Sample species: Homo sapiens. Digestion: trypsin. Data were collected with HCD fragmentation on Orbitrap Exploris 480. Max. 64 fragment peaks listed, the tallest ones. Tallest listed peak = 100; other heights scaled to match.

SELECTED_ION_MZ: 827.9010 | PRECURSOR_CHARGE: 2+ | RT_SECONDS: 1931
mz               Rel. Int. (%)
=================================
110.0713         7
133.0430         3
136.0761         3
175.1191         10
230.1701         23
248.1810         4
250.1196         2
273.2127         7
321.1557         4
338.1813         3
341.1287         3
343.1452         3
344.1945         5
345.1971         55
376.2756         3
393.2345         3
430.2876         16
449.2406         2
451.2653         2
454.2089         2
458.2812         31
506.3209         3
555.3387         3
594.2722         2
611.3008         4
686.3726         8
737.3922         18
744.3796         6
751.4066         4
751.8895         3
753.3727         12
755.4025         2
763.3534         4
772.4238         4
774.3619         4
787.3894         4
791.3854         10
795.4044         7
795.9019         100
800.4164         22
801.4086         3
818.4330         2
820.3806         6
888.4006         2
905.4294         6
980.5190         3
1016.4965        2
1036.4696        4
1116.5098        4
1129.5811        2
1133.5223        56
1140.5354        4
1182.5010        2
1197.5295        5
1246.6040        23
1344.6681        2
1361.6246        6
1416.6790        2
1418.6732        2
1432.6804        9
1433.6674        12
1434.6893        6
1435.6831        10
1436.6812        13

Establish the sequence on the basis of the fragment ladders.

The 2+ precursor ion, m/z 827.9010, has neutral mass 1653.787 Da.

y ladder as read from the C-terminus, with water plus a proton (19.018) as the base:
y1 175.1191: +156.1013 = R
y2 338.1813: +163.0622 = Y
y3 451.2653: +113.0840 = L/I
y4 611.3008: +160.0355 = C(+57.02)
y(n) 1197.5295: +586.2287 = an unresolved gap
Difference between MH+ and the last y ion: 457.27 = a gap consistent with D + L/I, or E + V, or M + P, or N + N, after taking off the terminal +229.16

b series, N-terminal residue first, counted from a proton (1.007):
b1 345.1971: +344.1898 = D with the terminal +229.16
b2 458.2812: +113.0841 = L/I
b3 555.3387: +97.0575 = P
b4 686.3726: +131.0339 = M
b5 800.4164: +114.0438 = N

b 800.4164 plus y 611.3008 differs from the neutral mass plus two protons by 244.08 = a gap consistent with D + E, or M(+15.99) + P

What the steps support is (tmt)-DLPMN<244.08>C(cam)LYR; they leave the rest open. I and L are not distinguished.

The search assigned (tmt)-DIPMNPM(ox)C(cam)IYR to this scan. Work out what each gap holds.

- PM(ox): calculated 244.088, observed 244.08
Total: 1653.788 Da calculated, 1653.787 Da from the precursor.

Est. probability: 99%
Peak identities: {"imm. C(cam)": 133.0430, "imm. Y": 136.0761, "y1": 175.1191, "intact tag": 230.1701, "y2-NH3": 321.1557, "y2": 338.1813, "PMN internal": 343.1452, "b1": 345.1971, "a2": 430.2876, "y3": 451.2653, "b2": 458.2812, "b3": 555.3387, "y4-NH3": 594.2722, "y4": 611.3008, "b4": 686.3726, "a5": 772.4238, "y6-CH4SO": 791.3854, "p-CH4SO²⁺": 795.9019, "b5": 800.4164, "y7-CH4SO": 905.4294, "y8-CH4SO": 1036.4696, "y9-CH4SO": 1133.5223, "b8-CH4SO": 1140.5354, "y9": 1197.5295, "y10-CH4SO": 1246.6040, "b10-CH4SO": 1416.6790}